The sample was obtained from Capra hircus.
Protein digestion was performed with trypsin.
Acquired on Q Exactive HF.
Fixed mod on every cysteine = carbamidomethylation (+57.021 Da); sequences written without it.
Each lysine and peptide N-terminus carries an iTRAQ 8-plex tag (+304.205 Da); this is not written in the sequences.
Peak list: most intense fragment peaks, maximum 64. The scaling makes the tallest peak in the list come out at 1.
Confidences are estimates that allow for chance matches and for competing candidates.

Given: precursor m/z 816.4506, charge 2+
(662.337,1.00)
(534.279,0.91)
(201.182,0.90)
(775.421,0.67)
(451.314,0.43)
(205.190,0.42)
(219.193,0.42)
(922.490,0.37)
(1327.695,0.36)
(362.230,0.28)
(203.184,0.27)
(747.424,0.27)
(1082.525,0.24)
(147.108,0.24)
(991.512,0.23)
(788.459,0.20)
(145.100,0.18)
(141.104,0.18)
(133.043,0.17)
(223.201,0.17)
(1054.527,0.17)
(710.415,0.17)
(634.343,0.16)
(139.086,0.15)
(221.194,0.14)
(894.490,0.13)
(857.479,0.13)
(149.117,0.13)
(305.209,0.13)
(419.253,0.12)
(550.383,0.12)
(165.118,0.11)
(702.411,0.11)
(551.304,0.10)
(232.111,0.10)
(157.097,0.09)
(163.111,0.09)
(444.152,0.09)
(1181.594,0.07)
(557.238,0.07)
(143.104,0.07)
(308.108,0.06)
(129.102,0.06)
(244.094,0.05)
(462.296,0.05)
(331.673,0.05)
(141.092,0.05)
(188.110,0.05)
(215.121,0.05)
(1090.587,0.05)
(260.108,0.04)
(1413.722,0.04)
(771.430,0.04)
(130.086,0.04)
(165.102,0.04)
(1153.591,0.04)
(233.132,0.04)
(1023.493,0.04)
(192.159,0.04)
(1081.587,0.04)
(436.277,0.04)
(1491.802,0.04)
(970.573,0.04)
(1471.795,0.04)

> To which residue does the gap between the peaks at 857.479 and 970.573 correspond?
The spacing of 113.094 matches leucine or isoleucine (L/I), whose residue mass is 113.084.

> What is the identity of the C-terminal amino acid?
Lysine, symbol K.

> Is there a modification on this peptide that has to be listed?
No modification to report.

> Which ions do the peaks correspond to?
[(662.337, "b4"), (534.279, "b3"), (775.421, "b5"), (451.314, "y1"), (922.490, "b6"), (362.230, "b1"), (747.424, "a5"), (1082.525, "b7"), (133.043, "Imm-C(cam)"), (1054.527, "a7"), (710.415, "y3"), (634.343, "a4"), (894.490, "a6"), (857.479, "y4"), (305.209, "intact tag"), (419.253, "b2"), (550.383, "y2"), (1181.594, "b8"), (1153.591, "a8"), (1081.587, "y6-NH3"), (970.573, "y5")]

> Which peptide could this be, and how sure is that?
{"GGDQLFCVK": "confident, 99%"}

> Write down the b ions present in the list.
b1, b2, b3, b4, b5, b6, b7 and b8.